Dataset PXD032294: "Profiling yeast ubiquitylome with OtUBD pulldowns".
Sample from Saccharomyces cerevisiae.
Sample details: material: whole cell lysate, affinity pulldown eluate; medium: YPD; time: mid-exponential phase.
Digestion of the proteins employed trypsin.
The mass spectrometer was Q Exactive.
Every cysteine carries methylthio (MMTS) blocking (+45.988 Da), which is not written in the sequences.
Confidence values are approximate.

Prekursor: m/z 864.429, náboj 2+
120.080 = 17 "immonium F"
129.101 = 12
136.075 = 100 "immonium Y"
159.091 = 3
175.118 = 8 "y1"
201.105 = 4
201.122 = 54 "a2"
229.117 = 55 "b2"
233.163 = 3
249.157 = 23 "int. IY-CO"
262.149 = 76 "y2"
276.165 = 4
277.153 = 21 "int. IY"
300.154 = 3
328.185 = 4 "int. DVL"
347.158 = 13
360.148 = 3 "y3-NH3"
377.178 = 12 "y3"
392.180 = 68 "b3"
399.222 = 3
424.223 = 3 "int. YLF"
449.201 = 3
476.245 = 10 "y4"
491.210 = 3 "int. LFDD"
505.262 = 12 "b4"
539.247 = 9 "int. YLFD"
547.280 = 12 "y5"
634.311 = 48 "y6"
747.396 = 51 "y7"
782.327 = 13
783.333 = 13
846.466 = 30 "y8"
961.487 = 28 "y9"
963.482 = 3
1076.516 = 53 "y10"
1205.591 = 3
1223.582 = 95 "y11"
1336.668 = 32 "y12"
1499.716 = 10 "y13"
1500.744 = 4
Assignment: DIYLFDDVLSAVDSR, 99%
Mods: none; Theoretical neutral mass: 1726.8414 Da; Matched intensity: 91%; From protein: Oligomycin resistance ATP-dependent permease YOR1 (YOR1, P53049); Position in protein: 729-743; Taxon: Saccharomyces cerevisiae; Measured neutral mass: 1726.843 Da